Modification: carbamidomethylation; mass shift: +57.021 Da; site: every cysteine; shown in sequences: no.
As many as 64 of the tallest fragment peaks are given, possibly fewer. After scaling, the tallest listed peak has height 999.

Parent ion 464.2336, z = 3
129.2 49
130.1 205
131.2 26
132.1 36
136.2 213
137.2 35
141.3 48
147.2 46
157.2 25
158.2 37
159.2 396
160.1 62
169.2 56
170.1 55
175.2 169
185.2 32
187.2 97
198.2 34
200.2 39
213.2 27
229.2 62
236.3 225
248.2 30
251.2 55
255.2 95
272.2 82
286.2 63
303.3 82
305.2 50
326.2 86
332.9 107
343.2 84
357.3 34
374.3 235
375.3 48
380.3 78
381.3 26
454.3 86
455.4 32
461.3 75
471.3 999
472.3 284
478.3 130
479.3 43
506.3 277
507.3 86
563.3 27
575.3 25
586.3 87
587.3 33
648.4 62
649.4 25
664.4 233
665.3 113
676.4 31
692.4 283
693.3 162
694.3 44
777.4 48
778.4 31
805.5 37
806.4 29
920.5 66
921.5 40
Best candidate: DRAYWLDPAQR
Match confidence: very strong
Also possible: none
Molecular formula: C62H91N19O18 | Calculated mass: 1389.6789 Da | Mass error: +0.0 ppm | Cleavages seen: 9 of 10 | Measured neutral mass: 1389.679 Da
Interpreted peaks: 471.3: y4+ | 159.2: immonium W | 472.3: y4+ M+1 | 692.4: b5+ | 506.3: b4+ | 374.3: y3+ | 236.3: y4++ | 136.2: immonium Y | 175.2: y1+ | 693.3: b5+ M+1 | 478.3: a4+ | 255.2: b2-NH3+ | 586.3: y5+ | 326.2: b3-NH3+ | 507.3: b4+ M+1 | 454.3: y4-NH3+ | 343.2: b3+ | 272.2: b2+ | 303.3: y2+ | 920.5: b7+ | 375.3: y3+ M+1 | 921.5: b7+ M+1 | 158.2: y1-NH3+ | 805.5: b6+ | 357.3: y3-NH3+ | 587.3: y5+ M+1 | 455.4: y4-NH3+ M+1

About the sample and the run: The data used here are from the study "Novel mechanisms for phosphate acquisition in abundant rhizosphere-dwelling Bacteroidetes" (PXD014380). The sample under study is from Flavobacterium sp. 316. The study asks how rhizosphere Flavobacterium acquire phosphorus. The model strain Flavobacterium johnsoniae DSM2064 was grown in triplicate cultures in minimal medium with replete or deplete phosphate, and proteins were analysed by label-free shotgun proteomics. Cultures in Minimal A medium (glucose) with 1.4 mM or 50 µM KH2PO4, harvested mid-exponential (~18 h); tryptic peptides, nanoLC reversed phase C18 (PepMap), Orbitrap Fusion, HCD with ion trap MS2, label-free quantification (MaxQuant). The sample: strain: DSM2064 (UW101); treatment: phosphate deplete; dose: 50 µM KH2PO4; medium: Minimal A medium with glucose. Peptides were generated by digestion with trypsin. The spectra were recorded on Orbitrap Fusion ETD. Fragment masses are of low resolution, good to about 0.5 m/z.